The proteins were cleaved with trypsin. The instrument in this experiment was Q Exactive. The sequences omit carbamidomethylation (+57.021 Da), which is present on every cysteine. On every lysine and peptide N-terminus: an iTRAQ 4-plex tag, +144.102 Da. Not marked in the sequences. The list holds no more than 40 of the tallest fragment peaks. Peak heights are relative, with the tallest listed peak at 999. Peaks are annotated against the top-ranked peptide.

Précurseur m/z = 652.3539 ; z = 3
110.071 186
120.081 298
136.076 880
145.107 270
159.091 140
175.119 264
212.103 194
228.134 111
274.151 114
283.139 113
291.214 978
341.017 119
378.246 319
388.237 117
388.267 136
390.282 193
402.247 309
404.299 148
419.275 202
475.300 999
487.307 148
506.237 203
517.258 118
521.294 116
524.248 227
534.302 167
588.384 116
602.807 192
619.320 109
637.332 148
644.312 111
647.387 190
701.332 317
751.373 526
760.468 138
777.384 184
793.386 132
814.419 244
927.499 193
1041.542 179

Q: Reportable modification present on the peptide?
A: No, none to report.

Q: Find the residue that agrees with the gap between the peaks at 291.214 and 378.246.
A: The peaks are 87.032 apart, matching serine (S) with residue mass 87.032.

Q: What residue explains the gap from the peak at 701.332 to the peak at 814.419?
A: Gap of 113.087 observed, consistent with residue mass 113.084 for leucine or isoleucine (L/I).

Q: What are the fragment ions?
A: 291.214 y1 +K, 378.246 y2 +S, 475.300 y3 +P, 588.384 y4 +I, 644.312 b4, 701.332 b5 +G, 814.419 b6 +I, 927.499 b7 +L, 1041.542 b8 +N, 228.134 LN internal, 136.076 immonium Y

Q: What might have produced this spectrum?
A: QENQGILNYYIPSK (98%)

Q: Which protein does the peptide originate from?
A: ATP-binding cassette transporter sub-family A member 14 (Abca14, Q6XBG3), residues 1618 to 1631.